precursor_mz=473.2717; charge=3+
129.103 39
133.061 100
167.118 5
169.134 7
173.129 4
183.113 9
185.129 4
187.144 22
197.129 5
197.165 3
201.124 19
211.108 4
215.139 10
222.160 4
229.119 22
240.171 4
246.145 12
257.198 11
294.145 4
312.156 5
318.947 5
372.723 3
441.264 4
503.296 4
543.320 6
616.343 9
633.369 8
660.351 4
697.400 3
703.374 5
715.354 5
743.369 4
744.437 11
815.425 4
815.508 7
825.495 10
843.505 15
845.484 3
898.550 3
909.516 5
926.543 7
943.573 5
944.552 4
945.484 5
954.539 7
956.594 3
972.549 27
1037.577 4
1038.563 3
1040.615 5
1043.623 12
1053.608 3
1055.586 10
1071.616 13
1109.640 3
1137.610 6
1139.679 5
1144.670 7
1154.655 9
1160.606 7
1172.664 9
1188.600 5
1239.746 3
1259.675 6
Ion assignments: 129.103 (b2 2+), 133.061 (y1), 173.129 (internal VT-CO), 183.113 (internal VT-H2O), 187.144 (internal TL-CO), 197.129 (internal TL-H2O), 201.124 (internal VT), 215.139 (internal TL), 229.119 (y2-NH3), 240.171 (b2-NH3), 246.145 (y2), 257.198 (b2), 372.723 (b7 2+), 616.343 (b6), 744.437 (b7), 815.508 (a8), 825.495 (b8-H2O), 843.505 (b8), 944.552 (a9), 954.539 (b9-H2O), 972.549 (b9), 1043.623 (a10), 1053.608 (b10-H2O), 1071.616 (b10), 1144.670 (a11), 1154.655 (b11-H2O), 1172.664 (b11)
Putative peptide: KKTNGSKVEVTLN
Posterior probability: 99%
Mods: none
Precursor mass error: -0.3 ppm
Intensity explained: 70%
Bond coverage: 8 of 12
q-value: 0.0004
Observed mass: 1416.793 Da
Specificity: one end was not made by the enzyme

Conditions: Biological source: Caenorhabditis elegans. Sample details: strain: syp-4::ha(ie29); gfp::cosa-1(meIs8); genotype: HA-tagged SYP-4, GFP-tagged COSA-1; material: meiotic nuclei from germline; time: young adult (48 hours after L1); medium: peptone-enriched nematode growth medium with E. coli OP50; treatment: bait: anti-HA antibody (SYP-4::HA); extract: anti-HA immunoprecipitation, in-gel digestion. Digest: chymotrypsin.